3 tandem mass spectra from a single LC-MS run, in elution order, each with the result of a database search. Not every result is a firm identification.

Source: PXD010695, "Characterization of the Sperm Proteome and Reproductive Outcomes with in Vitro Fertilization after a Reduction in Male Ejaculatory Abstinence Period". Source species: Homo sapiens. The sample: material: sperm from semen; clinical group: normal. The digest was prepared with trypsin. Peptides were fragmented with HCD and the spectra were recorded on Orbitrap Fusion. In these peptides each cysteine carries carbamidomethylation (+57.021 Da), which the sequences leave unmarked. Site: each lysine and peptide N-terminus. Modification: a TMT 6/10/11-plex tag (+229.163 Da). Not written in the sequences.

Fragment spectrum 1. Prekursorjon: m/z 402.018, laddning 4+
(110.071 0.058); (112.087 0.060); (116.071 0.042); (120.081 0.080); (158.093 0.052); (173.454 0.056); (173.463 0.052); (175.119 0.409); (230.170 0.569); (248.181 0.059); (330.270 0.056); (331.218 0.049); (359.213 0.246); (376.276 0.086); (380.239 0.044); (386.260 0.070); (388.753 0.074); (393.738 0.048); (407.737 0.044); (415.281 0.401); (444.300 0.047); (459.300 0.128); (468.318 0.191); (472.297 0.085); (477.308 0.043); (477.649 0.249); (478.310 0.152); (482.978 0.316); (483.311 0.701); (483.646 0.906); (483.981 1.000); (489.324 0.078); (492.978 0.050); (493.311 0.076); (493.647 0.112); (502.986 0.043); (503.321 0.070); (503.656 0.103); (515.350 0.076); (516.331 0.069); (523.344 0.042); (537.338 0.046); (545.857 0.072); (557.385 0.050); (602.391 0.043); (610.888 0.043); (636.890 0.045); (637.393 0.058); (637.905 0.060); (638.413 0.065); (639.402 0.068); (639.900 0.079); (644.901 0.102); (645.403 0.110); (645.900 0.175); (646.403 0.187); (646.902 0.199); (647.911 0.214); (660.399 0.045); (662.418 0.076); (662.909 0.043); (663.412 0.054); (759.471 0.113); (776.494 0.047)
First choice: EIKPFKR
Confidence: likely, 75%
Assigned peaks: {"230.170": "cleaved tag", "175.119": "y(1)", "415.281": "b(3)^2+", "477.649": "b(6)^3+", "359.213": "b(1)", "759.471": "y(4)-NH3", "472.297": "b(2)", "120.081": "immonium F", "662.418": "y(3)-NH3", "515.350": "y(2)-NH3", "388.753": "y(4)^2+", "112.087": "immonium R-NH3", "158.093": "y(1)-NH3", "331.218": "a(1)", "776.494": "y(4)", "444.300": "a(2)", "537.338": "b(5)^2+", "380.239": "y(4)-NH3^2+"}

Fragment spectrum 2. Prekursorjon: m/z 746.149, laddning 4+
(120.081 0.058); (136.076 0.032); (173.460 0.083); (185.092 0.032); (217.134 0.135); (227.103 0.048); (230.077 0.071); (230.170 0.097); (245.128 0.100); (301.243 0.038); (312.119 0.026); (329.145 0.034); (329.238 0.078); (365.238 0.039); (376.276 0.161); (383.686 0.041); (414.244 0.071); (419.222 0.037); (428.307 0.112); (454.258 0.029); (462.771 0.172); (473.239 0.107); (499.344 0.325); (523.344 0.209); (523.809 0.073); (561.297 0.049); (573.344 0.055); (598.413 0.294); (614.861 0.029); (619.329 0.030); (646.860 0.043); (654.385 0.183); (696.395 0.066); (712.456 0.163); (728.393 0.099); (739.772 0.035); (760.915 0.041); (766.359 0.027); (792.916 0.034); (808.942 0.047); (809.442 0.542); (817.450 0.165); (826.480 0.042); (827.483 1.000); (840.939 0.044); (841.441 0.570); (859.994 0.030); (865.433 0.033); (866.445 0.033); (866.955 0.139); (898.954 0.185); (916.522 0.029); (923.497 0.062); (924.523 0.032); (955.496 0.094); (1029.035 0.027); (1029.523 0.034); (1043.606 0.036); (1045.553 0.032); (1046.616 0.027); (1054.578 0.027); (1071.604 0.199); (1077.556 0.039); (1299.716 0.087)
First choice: none found

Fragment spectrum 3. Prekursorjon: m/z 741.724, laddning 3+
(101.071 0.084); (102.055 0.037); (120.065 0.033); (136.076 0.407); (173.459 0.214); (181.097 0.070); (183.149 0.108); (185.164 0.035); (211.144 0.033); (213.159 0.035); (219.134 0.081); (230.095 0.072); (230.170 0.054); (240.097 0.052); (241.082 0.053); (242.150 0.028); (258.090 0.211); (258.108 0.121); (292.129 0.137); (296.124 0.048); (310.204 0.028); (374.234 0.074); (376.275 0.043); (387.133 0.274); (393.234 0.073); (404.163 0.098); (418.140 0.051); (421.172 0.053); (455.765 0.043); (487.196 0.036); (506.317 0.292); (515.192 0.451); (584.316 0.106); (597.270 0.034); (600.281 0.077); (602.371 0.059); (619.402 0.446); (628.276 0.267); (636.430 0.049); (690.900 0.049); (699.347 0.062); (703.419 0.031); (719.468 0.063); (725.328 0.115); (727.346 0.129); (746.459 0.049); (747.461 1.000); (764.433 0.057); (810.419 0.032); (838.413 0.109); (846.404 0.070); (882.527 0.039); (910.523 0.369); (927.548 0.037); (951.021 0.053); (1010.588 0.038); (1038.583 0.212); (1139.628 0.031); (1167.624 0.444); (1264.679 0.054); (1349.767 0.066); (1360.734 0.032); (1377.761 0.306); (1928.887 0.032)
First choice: no peptide assigned